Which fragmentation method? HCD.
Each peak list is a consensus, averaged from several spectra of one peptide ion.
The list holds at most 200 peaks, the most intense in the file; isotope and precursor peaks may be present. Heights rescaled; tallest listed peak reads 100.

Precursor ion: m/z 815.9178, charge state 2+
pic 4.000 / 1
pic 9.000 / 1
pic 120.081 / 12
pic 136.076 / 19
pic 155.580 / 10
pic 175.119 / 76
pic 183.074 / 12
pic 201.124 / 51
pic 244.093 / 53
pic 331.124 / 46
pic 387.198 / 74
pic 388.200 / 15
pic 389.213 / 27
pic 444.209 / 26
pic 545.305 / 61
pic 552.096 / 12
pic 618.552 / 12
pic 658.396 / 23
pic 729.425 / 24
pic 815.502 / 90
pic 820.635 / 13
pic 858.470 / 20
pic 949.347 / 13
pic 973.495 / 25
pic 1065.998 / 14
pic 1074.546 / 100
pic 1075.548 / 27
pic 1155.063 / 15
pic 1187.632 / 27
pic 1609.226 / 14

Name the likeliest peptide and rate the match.
ISDQLTDEAIGVVDR
Assignment confidence: near certain
Next best: -

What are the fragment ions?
{"175.119": "y1+", "389.213": "y3+", "545.305": "y5+", "658.396": "y6+", "729.425": "y7+", "858.470": "y8+", "973.495": "y9+", "1074.546": "y10+", "1187.632": "y11+", "201.124": "b2+", "444.209": "b4+", "244.093": "internal-DQ", "331.124": "internal-SDQ", "1075.548": "y10+ isotope"}

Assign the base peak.
The signal at m/z 1074.546 corresponds to y10+, namely the last 10 residues (TDEAIGVVDR), charge 1+.